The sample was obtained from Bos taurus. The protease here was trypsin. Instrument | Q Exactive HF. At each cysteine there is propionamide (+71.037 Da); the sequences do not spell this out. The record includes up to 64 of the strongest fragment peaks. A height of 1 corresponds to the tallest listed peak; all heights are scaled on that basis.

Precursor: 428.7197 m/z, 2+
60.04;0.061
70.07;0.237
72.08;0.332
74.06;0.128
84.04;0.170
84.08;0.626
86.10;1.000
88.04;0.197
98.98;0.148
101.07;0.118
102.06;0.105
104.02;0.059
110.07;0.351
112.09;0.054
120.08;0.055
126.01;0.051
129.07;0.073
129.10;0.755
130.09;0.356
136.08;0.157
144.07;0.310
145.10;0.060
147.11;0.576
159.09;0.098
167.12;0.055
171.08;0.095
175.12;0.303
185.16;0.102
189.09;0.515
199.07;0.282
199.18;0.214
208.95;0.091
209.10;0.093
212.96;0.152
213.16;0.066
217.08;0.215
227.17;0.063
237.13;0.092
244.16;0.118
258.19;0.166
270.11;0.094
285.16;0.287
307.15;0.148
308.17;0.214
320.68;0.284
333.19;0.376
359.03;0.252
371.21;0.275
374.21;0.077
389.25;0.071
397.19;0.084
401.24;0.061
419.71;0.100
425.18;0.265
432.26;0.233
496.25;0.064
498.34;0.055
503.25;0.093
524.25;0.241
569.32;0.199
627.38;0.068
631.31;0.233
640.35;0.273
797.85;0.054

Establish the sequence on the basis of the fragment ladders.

Converting the precursor at m/z 428.7197 (2+) to neutral mass gives 855.425 Da.

From the C-terminus, the y series, with water plus one proton (19.018) as its origin:
y1 147.11: +128.09 = K
y2 333.19: +186.08 = W
y3 432.26: +99.07 = V
y4 569.32: +137.06 = H
y5 640.35: +71.03 = A
Going from the last y ion to the whole peptide (MH+): 216.08 = perhaps D + T, or E + S (order unknown)

b series (read from the N-terminus; start 1.007, a proton):
b2 217.08: +216.07 = perhaps D + T, or E + S (order unknown)
b4 425.18: +208.10 = perhaps A + H (order unknown)
b5 524.25: +99.07 = V
Taking water and the last b ion from MH+ leaves 314.17 = perhaps K + W (order unknown)

So far the sequence reads <gap 216.07>AHVWK, with masses in place of the unread parts.

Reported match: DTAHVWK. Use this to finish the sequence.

- DT: calculated 216.075, observed 216.07
Total: 855.424 Da calculated, 855.425 Da from the precursor.

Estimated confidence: near certain
Assignments: 129.10 is y1-H2O, 84.08 is K-NH3 immonium, 147.11 is y1, 189.09 is a2, 333.19 is y2, 130.09 is y1-NH3, 110.07 is H immonium, 72.08 is V immonium, 285.16 is y4 2+, 320.68 is y5 2+, 199.07 is b2-H2O, 371.21 is y6 2+, 640.35 is y5, 425.18 is b4, 524.25 is b5, 432.26 is y3, 217.08 is b2, 308.17 is int. AHV, 569.32 is y4, 88.04 is a1, 74.06 is T immonium, 419.71 is parent-H2O 2+, 159.09 is W immonium, 270.11 is b3-H2O, 209.10 is int. AH, 397.19 is a4